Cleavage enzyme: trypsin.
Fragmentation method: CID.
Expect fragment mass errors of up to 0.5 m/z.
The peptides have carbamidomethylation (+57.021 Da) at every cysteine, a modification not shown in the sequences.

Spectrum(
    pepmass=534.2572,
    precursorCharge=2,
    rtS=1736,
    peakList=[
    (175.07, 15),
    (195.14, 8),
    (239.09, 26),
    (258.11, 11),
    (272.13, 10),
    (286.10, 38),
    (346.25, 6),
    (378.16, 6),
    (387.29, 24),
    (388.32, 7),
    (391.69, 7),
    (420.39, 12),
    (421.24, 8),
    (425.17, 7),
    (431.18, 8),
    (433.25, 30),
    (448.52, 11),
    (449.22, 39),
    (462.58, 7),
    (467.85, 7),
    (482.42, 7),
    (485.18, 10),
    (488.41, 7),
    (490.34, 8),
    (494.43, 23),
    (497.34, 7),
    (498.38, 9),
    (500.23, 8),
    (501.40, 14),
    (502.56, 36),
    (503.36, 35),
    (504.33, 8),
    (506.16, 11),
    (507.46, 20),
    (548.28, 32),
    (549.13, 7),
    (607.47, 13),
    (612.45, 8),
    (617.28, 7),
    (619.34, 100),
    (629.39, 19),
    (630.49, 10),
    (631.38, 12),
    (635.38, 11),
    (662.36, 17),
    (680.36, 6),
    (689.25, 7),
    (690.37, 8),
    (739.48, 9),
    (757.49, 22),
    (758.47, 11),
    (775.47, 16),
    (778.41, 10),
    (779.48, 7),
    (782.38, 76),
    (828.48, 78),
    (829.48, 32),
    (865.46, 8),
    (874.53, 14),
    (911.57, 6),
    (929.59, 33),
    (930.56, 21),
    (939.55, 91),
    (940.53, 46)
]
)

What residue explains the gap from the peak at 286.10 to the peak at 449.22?
Gap of 163.12 observed, consistent with residue mass 163.06 for tyrosine (Y).

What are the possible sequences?
DGLYVSSNGR, 0.99

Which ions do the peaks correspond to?
| m/z | ion |
|---|---|
| 175.07 | y1 |
| 258.11 | a3 |
| 286.10 | b3 |
| 346.25 | y3 |
| 391.69 | y7++ |
| 431.18 | b4-H2O |
| 433.25 | y4 |
| 448.52 | y8++ |
| 449.22 | b4 |
| 467.85 | y9-H2O++ |
| 548.28 | b5 |
| 549.13 | b5 M+1 |
| 617.28 | b6-H2O |
| 619.34 | y6 |
| 635.38 | b6 |
| 782.38 | y7 |
| 865.46 | a9 |

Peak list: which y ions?
y1, y3, y4, y6, y7 and y8.

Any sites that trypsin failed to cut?
It has none.